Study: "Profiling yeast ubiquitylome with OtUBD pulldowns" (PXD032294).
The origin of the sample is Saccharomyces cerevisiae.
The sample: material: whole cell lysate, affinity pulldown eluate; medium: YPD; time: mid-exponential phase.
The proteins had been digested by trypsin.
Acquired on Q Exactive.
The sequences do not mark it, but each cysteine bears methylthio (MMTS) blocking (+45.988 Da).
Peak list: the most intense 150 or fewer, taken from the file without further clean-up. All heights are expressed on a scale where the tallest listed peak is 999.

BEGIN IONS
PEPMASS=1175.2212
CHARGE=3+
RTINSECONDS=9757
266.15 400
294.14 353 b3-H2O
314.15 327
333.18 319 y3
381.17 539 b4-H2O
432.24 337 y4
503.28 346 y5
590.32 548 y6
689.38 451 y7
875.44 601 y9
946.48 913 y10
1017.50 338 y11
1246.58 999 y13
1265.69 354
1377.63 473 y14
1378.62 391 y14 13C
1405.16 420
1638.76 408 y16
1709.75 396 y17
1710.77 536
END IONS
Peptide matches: {"[+42.0106]-ATPSFGNSSPQLTFTHVANFMNDAAADVSAVDAK": "90%"}
Mods: acetylation on the N-terminus
Precursor error: +1.6 ppm
Share of listed intensity explained: 78%
Backbone bonds with an ion: 12 of 33
From protein: Nucleoporin NUP188 (NUP188, P52593)
Residues: 2-35
Protein's organism: Saccharomyces cerevisiae
Precursor neutral mass: 3522.642 Da
Stretches of unproven order: A1-V17, N19-F20, N22-D23, A26-D27, D32-K34